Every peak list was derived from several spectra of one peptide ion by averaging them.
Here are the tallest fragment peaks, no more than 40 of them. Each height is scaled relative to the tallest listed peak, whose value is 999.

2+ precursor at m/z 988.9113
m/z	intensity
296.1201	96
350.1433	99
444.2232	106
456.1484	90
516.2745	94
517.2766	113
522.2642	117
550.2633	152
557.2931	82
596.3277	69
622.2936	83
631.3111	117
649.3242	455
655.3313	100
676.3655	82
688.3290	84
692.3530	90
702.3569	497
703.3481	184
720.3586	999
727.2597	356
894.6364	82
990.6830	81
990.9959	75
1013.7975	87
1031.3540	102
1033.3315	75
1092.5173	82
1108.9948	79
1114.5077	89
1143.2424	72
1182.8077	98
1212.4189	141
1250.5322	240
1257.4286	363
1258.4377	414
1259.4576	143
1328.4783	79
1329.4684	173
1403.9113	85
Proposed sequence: YWSLVAPESGC[Carbamidomethyl]PSSC[Carbamidomethyl]NY
How sure: very high
Molecular formula: C86H121N21O29S2
Explained intensity: 68%
Backbone bonds with an ion: 8 of 16
Residues the ladder does not order: Y1-W2, S3-L4, P7-E8, S9-C11, P12-S14, N16-Y17
Assigned peaks: 720.36 -> b6, 702.36 -> b6-H2O, 649.32 -> b5, 1258.44 -> y11 isotope, 1257.43 -> y11, 727.26 -> y6, 1250.53 -> b11, 703.35 -> b6-H2O isotope, 550.26 -> b4, 1259.46 -> y11 2nd isotope, 522.26 -> a4, 631.31 -> b5-H2O, 1031.35 -> y9, 350.14 -> b2, 296.12 -> y2, 456.15 -> y3, 1328.48 -> y12

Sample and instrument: The sample was taken from Zea mays. The experiment used CID for fragmentation.